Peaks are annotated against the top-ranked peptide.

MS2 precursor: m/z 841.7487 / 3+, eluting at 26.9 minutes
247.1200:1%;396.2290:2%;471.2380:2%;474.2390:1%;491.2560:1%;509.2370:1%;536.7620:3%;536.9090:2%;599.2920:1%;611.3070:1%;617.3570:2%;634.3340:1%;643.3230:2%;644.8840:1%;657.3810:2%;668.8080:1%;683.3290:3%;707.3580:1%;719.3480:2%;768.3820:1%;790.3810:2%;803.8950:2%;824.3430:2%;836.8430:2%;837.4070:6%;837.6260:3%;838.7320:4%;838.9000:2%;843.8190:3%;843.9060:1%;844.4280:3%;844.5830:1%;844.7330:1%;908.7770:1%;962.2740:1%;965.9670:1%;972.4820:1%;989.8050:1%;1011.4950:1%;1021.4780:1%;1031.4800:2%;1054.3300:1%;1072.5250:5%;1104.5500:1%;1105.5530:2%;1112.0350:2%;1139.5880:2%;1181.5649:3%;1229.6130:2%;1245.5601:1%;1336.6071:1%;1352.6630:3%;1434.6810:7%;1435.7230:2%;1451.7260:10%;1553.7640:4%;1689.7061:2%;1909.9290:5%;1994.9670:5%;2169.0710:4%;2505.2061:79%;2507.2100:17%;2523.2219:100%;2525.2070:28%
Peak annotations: 790.3810 = y8, 1072.5250 = y11, 536.7620 = y11++, 683.3290 = y14++, 1909.9290 = y18, 972.4820 = b8, 1352.6630 = b11, 1451.7260 = b12, 1434.6810 = b12-NH3, 965.9670 = b17-NH3++, 2523.2219 = prec
Ranking:
1. QPQFISRDWHGVPGQVDAAMAGR | 90%
Modified residues: none
Monoisotopic mass: 2522.2237 Da
Mass error: +0.2 ppm
Backbone bonds with an ion: 6 of 22
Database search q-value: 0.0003
Protein match: Vitronectin (VTN, P04004)
Position in protein: 331-353
Organism: Homo sapiens
Observed mass: 2522.224 Da
Stretches of unproven order: Q1-I5, S6-D8, H10-G11, P13-Q15, V16-R23

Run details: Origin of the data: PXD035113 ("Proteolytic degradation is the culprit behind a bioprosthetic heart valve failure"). Species: Homo sapiens. Peptides were generated by digestion with trypsin. Tandem mass spectra were obtained on maXis.